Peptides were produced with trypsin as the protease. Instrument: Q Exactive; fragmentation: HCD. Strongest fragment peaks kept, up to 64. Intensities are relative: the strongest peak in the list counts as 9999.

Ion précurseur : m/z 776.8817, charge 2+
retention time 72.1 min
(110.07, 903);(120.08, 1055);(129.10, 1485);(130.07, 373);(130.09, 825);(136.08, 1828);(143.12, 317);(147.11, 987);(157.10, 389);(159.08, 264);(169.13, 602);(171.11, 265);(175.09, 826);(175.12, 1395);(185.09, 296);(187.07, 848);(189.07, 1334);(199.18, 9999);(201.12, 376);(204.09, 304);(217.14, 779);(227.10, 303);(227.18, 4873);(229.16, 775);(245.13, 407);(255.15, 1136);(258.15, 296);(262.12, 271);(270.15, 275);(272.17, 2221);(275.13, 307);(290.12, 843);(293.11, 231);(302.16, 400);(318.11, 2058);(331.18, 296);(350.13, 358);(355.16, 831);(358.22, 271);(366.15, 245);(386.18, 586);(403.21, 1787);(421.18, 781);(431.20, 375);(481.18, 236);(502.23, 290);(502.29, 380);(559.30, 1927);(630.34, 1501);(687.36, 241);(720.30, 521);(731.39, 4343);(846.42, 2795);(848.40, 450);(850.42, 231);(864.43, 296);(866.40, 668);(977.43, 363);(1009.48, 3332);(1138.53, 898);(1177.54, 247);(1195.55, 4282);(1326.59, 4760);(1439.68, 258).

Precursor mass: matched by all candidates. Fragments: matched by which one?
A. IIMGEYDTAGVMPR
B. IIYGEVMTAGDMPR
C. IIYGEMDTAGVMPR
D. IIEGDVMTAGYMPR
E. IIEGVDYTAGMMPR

A fits best. How many b and y ions does each candidate match? 14 for A, 6 for B, 10 for C, 6 for D and 6 for E.

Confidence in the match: firm, 99%
Peak identities: 175.12: y1, 272.17: y2, 403.21: y3, 559.30: y5, 630.34: y6, 731.39: y7, 846.42: y8, 1009.48: y9, 1138.53: y10, 1195.55: y11, 1326.59: y12, 1439.68: y13, 227.18: b2, 358.22: b3, 255.15: y2-NH3, 386.18: y3-NH3, 1177.54: y11-H2O, 199.18: a2, 129.10: internal GV-CO, 157.10: internal GV, 159.08: internal GE-CO, 187.07: internal GE, 189.07: internal MG, 217.14: internal IM-CO, 245.13: internal IM, 293.11: internal EY, 302.16: internal IMG, 318.11: internal MGE, 350.13: internal GEY, 431.20: internal IMGE, 481.18: internal MGEY, 136.08: imm(Y)